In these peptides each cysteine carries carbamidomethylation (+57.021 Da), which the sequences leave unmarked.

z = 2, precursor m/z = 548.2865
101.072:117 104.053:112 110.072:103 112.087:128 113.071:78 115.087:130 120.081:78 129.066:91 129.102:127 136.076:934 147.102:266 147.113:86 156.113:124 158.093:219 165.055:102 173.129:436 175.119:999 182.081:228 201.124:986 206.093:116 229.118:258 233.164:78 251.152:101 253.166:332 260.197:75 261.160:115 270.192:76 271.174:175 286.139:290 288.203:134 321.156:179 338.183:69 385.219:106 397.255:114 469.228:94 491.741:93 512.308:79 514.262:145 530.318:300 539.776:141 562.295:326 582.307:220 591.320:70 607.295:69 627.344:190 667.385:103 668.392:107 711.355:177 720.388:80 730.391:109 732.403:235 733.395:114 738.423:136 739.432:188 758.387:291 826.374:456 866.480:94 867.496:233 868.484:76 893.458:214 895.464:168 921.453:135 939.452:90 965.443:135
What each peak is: 175.119 y1; 136.076 imm Y; 826.374 y6; 253.166 b2-NH3; 758.387 b6; 582.307 y4; 158.093 y1-NH3; 893.458 a7; 627.344 b5; 321.156 y2-NH3; 711.355 y5; 514.262 b4; 539.776 precursor-NH3++; 921.453 b7; 965.443 y7-NH3; 112.087 imm R-NH3; 104.053 imm M; 730.391 a6; 385.219 b3; 469.228 y3; 491.741 y7++; 270.192 b2; 338.183 y2
First choice: LRDELMYR
Estimated probability: 0.99
Mods: none
Molecular formula: C47H78N14O14S
Monoisotopic mass: 1094.5543 Da
Error: +3.8 ppm
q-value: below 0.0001
Observed mass: 1094.558 Da
Apparently also in the isolation window: DLGAAAQAHLK, 2+, precursor 547.80. Ions: 147.113 y1; 229.118 b2; 260.197 y2; 286.139 b3; 397.255 y3; 667.385 y6; 738.423 y7; 866.480 y9

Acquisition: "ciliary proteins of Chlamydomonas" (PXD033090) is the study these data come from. Origin (species): Chlamydomonas reinhardtii. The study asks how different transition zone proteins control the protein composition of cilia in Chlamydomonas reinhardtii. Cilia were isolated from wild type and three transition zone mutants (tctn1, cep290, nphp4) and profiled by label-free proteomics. Experimental condition: strain: 21gr (CC-1690, mt+); genotype: wild type; material: cilia. Digestion enzyme: trypsin. Precursors were fragmented using HCD; instrument: Q Exactive HF.